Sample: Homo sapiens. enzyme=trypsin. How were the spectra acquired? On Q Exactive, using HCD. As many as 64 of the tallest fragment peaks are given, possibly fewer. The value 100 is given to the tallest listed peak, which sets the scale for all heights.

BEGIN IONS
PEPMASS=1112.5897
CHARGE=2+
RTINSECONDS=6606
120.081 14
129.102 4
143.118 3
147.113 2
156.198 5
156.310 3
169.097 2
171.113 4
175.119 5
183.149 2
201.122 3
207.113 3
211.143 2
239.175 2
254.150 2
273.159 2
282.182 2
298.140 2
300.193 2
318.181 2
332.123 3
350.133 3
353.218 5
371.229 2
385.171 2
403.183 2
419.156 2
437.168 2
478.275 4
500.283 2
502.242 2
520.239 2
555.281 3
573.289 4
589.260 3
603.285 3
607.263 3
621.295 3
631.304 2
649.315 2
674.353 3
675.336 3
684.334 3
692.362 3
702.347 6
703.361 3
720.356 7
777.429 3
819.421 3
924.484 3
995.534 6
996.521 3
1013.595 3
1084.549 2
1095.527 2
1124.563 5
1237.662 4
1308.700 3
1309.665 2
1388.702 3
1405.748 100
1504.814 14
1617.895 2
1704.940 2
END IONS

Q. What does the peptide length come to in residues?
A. Residues: 21.

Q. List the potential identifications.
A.
* AVFSDSLVPALEAFGLEGVFR	99%

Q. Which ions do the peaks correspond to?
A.
- 120.081: immonium F
- 143.118: a2
- 169.097: int. PA
- 171.113: b2
- 175.119: y1
- 201.122: int. SL
- 282.182: int. PAL
- 300.193: int. SLV
- 318.181: b3
- 332.123: int. FSD-H2O
- 350.133: int. FSD
- 403.183: int. SDSL
- 437.168: int. FSDS
- 478.275: y4
- 520.239: b5
- 589.260: b6-H2O
- 607.263: b6
- 692.362: a7
- 702.347: b7-H2O
- 720.356: b7
- 777.429: y7
- 819.421: b8
- 924.484: y8
- 995.534: y9
- 1124.563: y10
- 1237.662: y11
- 1308.700: y12
- 1388.702: y13-NH3
- 1405.748: y13
- 1504.814: y14
- 1617.895: y15
- 1704.940: y16